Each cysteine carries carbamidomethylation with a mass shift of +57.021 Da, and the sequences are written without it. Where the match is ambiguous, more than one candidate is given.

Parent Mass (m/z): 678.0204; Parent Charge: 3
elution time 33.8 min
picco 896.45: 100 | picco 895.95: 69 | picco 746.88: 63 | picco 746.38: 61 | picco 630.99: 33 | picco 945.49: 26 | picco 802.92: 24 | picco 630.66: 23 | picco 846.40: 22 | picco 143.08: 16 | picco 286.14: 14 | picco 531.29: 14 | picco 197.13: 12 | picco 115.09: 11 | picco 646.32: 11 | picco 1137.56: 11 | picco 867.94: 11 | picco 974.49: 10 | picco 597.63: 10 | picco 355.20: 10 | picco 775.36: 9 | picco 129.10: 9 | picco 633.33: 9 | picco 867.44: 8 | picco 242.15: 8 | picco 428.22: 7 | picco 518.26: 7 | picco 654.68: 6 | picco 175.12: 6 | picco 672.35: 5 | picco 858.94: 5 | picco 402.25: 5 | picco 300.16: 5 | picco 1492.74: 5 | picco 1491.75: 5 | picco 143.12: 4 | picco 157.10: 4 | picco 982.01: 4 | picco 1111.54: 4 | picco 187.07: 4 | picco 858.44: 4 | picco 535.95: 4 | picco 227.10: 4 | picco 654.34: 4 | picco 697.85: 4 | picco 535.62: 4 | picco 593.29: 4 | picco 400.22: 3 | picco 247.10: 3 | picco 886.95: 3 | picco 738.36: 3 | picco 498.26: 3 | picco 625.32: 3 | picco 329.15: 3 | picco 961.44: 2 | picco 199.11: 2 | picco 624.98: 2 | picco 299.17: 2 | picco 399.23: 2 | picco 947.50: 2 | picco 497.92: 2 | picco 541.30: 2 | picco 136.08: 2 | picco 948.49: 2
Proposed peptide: AAVGELPEKSKLQEIYQE [highly likely]
Mods: none
Elemental formula: C90H146N22O31
Monoisotopic mass: 2031.0524 Da
Error: -6.4 ppm
Cleavages seen: 9 of 17
Observed mass: 2031.039 Da
Residues the ladder does not order: S10-E18
Peak annotations: a(2) 115.09 | imm(Y) 136.08 | b(2) 143.08 | b(3) 242.15 | b(4) 299.17 | b(5) 428.22 | b(6) 541.30 | y(15)(3+) 597.63 | y(16)(3+) 630.66 | y(16)(3+) iso1 630.99 | y(10)(2+) 633.33 | y(17)(3+) 654.34 | y(17)(3+) iso1 654.68 | prec-NH3(3+) 672.35 | y(11)(2+) 697.85 | y(12)(2+) 746.38 | y(12)(2+) iso1 746.88 | y(13)(2+) 802.92 | y(14)-H2O(2+) 858.44 | y(14)-NH3(2+) 858.94 | y(14)(2+) 867.44 | y(14)(2+) iso1 867.94 | y(15)-H2O(2+) 886.95 | y(15)(2+) 895.95 | y(15)(2+) iso1 896.45 | y(16)(2+) 945.49 | y(9) 1137.56 | y(12) 1491.75 | y(12) iso1 1492.74

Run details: In terms of species, the sample is from Homo sapiens. The data were collected using HCD fragmentation.